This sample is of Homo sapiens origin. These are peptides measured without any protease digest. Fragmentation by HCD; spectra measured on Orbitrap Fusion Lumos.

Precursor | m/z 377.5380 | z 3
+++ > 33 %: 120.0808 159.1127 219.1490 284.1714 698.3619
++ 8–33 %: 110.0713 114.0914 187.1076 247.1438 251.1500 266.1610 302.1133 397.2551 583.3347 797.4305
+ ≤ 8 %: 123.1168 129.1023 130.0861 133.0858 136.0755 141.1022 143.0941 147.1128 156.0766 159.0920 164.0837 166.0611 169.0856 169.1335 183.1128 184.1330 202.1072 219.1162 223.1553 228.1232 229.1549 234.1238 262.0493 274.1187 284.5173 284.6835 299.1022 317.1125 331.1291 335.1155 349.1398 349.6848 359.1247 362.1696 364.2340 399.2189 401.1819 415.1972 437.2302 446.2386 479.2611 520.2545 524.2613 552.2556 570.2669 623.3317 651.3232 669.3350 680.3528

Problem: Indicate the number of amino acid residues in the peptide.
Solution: Residue count: 9.

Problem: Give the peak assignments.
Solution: 147.1128: y1 +K, 284.1714: y2 +H, 397.2551: y3 +I, 583.3347: y4 +W, 698.3619: y5 +D, 349.6848: y5(2+), 797.4305: y6 +V, 399.2189: y6(2+), 187.1076: b2 +SV, 129.1023: y1-18, 130.0861: y1-17, 266.1610: y2-18, 680.3528: y5-18, 159.1127: a2, 219.1490: VF-28 internal, 223.1553: IH-28 internal, 247.1438: VF internal, 251.1500: IH internal, 274.1187: DW-28 internal, 302.1133: DW internal, 362.1696: FVD internal, 401.1819: VDW internal, 415.1972: DWI internal, 437.2302: WIH internal, 552.2556: DWIH internal, 110.0713: immonium H, 120.0808: immonium F, 159.0920: immonium W

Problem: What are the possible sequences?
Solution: SVFVDWIHK [high, 99%]